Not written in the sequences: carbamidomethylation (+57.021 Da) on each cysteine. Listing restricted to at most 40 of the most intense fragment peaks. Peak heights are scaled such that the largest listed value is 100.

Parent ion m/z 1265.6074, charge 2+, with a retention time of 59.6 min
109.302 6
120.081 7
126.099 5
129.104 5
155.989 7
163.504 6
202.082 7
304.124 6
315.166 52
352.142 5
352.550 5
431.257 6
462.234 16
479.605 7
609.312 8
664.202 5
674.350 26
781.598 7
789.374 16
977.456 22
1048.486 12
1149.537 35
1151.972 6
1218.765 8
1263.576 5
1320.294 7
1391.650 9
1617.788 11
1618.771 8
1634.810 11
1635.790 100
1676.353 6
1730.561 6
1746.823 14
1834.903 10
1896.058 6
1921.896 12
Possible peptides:
1. NSLFFSAQPFEITASTN[Deamidated]NEGNLK [highly likely, 95%]
Formula: C112H168N28O39
Calculated mass: 2529.2023 Da
Explained intensity: 76%
Bond coverage: 13 of 22
Source protein: Apolipoprotein B-100 (APOB, P04114)
Position in protein: 3035-3057
Protein's organism: Homo sapiens
Precursor neutral mass: 2529.200 Da
Fragment assignments: 120.081 is immonium F; 202.082 is b2+; 315.166 is b3+; 431.257 is y4+; 462.234 is b4+; 609.312 is b5+; 674.350 is y6+; 789.374 is y7+; 977.456 is y9+; 1048.486 is y10+; 1149.537 is y11+; 1391.650 is y13+; 1617.788 is y15-H2O+; 1618.771 is y15-NH3+; 1635.790 is y15+; 1746.823 is y16-NH3+; 1834.903 is y17+; 1921.896 is y18+

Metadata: The material is from Homo sapiens. Protein cleavage by trypsin. Tandem mass spectra were obtained by HCD.